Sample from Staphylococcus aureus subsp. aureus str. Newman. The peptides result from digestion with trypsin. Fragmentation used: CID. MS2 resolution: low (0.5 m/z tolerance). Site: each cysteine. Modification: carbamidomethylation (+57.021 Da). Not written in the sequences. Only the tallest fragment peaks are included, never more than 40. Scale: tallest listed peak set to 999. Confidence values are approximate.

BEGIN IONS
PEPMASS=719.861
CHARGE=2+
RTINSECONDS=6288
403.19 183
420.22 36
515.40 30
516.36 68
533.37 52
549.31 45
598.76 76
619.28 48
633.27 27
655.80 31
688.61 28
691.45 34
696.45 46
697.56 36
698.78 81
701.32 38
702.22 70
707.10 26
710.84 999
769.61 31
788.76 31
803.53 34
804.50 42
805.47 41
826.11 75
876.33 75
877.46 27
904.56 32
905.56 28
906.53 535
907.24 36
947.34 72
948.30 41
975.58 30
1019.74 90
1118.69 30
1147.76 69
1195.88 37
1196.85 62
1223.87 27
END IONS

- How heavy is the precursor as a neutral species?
  Subtract 1.00728 from the m/z and multiply the result by 2: 1437.707 Da.

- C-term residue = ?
  R, that is, arginine.

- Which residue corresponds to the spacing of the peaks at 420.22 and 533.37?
  The peaks are 113.15 apart, matching leucine or isoleucine (L/I) with residue mass 113.08.

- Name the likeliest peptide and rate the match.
  QYQLPLFMDGAR [99%]

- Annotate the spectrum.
  403.19 b3-NH3; 420.22 b3; 515.40 b4-H2O; 516.36 b4-NH3; 533.37 b4; 549.31 y5; 696.45 y6; 710.84 p-H2O(2+); 906.53 y8; 1019.74 y9; 1118.69 b9-H2O; 1147.76 y10